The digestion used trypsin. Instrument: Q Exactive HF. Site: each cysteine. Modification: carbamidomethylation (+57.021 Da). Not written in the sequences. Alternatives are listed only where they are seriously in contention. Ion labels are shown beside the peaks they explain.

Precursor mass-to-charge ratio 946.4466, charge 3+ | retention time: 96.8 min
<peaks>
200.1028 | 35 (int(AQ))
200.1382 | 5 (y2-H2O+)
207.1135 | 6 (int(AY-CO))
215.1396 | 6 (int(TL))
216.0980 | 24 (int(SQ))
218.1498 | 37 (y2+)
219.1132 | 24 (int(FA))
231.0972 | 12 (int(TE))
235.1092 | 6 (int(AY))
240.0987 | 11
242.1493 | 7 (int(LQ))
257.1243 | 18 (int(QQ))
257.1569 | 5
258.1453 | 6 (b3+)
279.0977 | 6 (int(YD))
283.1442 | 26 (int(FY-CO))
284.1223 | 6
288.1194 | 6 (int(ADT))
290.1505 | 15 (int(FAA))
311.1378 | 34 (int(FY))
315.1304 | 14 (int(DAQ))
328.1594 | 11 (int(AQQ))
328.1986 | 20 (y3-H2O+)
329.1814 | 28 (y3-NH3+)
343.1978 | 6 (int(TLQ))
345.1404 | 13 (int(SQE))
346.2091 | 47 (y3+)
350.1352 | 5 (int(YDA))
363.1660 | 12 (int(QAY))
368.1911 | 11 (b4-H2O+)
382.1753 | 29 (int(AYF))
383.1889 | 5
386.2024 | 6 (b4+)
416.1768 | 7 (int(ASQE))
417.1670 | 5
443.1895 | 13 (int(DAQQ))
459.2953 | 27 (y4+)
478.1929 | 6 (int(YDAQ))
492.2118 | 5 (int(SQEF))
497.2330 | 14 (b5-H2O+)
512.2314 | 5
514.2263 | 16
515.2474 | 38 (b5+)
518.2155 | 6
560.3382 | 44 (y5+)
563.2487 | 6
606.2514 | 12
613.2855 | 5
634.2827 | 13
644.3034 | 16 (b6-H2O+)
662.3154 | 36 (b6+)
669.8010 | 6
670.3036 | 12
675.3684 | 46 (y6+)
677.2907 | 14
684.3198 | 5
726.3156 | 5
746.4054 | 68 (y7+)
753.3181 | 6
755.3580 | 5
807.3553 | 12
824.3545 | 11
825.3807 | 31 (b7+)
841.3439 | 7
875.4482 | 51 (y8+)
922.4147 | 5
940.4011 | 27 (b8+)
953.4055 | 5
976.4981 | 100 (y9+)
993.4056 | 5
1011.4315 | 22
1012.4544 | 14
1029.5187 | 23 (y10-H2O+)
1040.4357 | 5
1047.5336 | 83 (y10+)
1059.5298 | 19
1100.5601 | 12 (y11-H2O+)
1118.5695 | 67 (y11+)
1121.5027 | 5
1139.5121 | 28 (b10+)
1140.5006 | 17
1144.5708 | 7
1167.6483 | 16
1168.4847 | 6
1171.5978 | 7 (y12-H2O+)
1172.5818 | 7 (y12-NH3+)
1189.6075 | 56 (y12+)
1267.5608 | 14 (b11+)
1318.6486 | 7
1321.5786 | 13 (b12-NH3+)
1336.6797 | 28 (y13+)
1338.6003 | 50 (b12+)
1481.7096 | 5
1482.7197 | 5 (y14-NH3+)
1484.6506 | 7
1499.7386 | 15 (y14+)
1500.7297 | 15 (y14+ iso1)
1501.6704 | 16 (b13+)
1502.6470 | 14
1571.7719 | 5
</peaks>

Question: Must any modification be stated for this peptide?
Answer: The answer is no.

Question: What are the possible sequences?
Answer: VASQEFYDAQQAYFAAATEADTLQAK (firm, 99%)

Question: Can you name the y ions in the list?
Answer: y2, y3, y4, y5, y6, y7, y8, y9, y10, y11, y12, y13 and y14.

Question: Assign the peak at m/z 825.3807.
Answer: Peak at m/z 825.3807, assigned b7+: the first 7 residues (VASQEFY), charge 1+.

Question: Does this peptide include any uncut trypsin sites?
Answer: None were missed.